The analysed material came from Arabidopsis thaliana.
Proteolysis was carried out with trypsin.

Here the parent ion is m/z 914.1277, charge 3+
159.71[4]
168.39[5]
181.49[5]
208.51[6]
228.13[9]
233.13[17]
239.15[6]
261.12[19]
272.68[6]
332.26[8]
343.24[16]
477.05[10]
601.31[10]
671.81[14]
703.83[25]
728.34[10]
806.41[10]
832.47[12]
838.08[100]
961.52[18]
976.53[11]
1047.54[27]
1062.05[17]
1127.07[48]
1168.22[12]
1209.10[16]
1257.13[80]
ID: INPYMSNPC[Carbamidomethyl]HIELILSEKEEPVK
How sure: toss-up
Peaks accounted for:
228.13  b2
343.24  y3
601.31  y5
832.47  y14++
1127.07  y19++
1257.13  y21++